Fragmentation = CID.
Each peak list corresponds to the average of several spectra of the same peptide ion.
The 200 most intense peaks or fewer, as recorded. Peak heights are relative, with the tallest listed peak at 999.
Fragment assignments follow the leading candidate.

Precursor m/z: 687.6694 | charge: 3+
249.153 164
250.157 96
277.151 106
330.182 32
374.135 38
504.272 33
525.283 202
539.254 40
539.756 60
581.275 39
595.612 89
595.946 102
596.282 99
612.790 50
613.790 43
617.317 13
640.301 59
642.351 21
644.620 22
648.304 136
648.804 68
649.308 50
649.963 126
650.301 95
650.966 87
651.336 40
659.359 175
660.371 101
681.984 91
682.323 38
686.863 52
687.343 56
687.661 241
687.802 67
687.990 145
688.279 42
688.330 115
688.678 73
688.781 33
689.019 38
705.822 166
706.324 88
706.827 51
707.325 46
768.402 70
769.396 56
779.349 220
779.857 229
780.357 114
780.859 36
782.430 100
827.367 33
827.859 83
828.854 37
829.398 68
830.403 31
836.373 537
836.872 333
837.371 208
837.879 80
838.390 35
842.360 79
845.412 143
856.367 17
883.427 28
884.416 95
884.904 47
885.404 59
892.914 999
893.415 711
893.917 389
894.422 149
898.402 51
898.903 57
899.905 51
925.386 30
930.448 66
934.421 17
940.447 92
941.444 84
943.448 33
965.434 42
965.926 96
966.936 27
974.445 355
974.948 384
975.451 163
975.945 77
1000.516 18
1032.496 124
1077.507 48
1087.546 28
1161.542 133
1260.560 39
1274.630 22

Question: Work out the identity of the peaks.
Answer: y5 525.28, y6 +D 640.30, y7 +K 768.40, y8 +D 883.43, y9 +G 940.45, y10 +H 1077.51, y10^2+ 539.25, y11^2+ +F 612.79, y12^2+ +A 648.30, y13^2+ +D 705.82, y14^2+ +F 779.35, y15^2+ +N 836.37, y16^2+ +L 892.91, y16^3+ 595.61, y17^2+ +Y 974.45, y17^3+ 649.96, b2 +IY 277.15, b4 +LN 504.27, b5 +F 651.34, y15-18^2+ 827.37, y15-17^2+ 827.86, y17-18^2+ 965.43, y17-17^2+ 965.93, b16-18^2+ 885.40, a2 249.15, precursor-17^3+ 681.98, precursor^3+ 687.66, y16^3+ M+1 595.95, y16^3+ M+2 596.28, y12^2+ M+1 648.80, y12^2+ M+2 649.31, y17^3+ M+1 650.30, precursor-17^3+ M+1 682.32, precursor^3+ M+1 687.99, precursor^3+ M+2 688.33, y13^2+ M+1 706.32, y13^2+ M+2 706.83, y13^2+ M+3 707.33, y7 M+1 769.40, y14^2+ M+1 779.86, y14^2+ M+2 780.36, y14^2+ M+3 780.86, y15^2+ M+1 836.87, y15^2+ M+2 837.37, y15^2+ M+3 837.88, y16^2+ M+1 893.42, y16^2+ M+2 893.92, y16^2+ M+3 894.42, y9 M+1 941.44, y17^2+ M+1 974.95, y17^2+ M+2 975.45, y17^2+ M+3 975.95

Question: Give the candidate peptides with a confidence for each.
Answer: IYLNFDAFHGDKDHGGVR
Est. probability: 99%